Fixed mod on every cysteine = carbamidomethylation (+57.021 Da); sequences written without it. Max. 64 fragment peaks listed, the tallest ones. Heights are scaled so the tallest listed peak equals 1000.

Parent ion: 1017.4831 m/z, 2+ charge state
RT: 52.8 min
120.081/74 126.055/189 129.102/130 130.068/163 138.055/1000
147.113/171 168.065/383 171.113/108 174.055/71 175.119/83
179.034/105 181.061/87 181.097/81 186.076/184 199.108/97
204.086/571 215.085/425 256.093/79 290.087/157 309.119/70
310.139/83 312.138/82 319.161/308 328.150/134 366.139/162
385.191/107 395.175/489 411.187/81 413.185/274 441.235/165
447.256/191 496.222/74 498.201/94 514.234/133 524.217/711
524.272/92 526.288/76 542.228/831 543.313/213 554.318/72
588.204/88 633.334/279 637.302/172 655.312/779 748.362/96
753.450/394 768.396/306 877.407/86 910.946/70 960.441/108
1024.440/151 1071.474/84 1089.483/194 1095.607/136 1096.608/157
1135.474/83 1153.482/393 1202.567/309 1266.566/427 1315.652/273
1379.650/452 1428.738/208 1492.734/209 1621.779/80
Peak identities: y1-H2O at 129.10 | a1 at 130.07 | y1 at 147.11 | PT-CO internal at 171.11 | PT-H2O internal at 181.10 | PT internal at 199.11 | b2 at 215.09 | PTE-H2O internal at 310.14 | b3 at 312.14 | y3 at 319.16 | PTE internal at 328.15 | a4 at 385.19 | b4-H2O at 395.18 | b4 at 413.19 | PTEL internal at 441.24 | y4 at 447.26 | a5 at 514.23 | b5-H2O at 524.22 | b5 at 542.23 | PTELL internal at 554.32 | y5 at 633.33 | b6-H2O at 637.30 | b6 at 655.31 | y6 at 748.36 | b7 at 768.40 | y7 at 877.41 | y8-CH4SO at 960.44 | y8 at 1024.44 | y9-CH4SO at 1089.48 | y9-H2O at 1135.47 | y9 at 1153.48 | y10-CH4SO at 1202.57 | y10 at 1266.57 | y11-CH4SO at 1315.65 | y11 at 1379.65 | y12-CH4SO at 1428.74 | y12 at 1492.73 | y13 at 1621.78
Best hit: [Delta:H(2)C(2)]-MGPTELLIEM[Oxidation]EDWKGDK
How sure: strong, 90%
Bond coverage: 14 of 16 | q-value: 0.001 | Order taken from the database: M1-G2, G15-D16

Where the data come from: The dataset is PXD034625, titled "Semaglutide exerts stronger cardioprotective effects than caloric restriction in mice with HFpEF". Taxonomy: Mus musculus. The sample: material: blood plasma. The digesting enzyme was trypsin. Fragment ions were generated by HCD.